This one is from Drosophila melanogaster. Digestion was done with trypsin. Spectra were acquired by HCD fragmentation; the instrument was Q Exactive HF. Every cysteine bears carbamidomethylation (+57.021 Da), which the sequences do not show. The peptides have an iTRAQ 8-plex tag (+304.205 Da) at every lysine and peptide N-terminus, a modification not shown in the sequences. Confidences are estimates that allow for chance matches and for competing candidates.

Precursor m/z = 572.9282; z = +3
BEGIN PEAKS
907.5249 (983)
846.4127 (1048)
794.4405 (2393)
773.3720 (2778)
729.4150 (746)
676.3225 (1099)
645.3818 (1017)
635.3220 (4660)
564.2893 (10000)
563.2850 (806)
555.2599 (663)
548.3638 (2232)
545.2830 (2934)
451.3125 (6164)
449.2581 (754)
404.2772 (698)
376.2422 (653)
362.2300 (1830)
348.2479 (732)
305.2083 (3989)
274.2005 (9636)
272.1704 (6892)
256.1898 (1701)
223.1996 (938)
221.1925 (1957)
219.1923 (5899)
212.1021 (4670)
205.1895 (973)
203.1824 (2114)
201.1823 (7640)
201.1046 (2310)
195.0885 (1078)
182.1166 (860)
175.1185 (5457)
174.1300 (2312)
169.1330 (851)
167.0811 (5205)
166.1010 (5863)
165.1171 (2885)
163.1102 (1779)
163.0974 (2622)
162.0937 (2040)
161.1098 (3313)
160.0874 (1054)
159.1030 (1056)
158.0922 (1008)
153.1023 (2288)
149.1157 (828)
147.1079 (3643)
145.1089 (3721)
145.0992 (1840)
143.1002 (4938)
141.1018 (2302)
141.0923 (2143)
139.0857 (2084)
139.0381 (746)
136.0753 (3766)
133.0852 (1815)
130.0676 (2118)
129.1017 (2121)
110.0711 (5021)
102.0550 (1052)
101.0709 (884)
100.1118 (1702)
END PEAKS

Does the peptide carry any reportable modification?
Yes, it is modified: phosphorylation on S11.

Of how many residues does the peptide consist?
It has 13 residues.

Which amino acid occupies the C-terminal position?
Arginine [R].

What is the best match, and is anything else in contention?
GSDAPNPMGFS(ph)PR [99%]

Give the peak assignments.
564.2893	b3
272.1704	y2
175.1185	y1
635.3220	b4
305.2083	tag ion
545.2830	y5-H3PO4
773.3720	y7-H3PO4
362.2300	b1
676.3225	y6-H3PO4
846.4127	b6
158.0922	y1-NH3
449.2581	b2

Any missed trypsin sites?
No missed sites.

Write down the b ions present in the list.
b1, b2, b3, b4 and b6.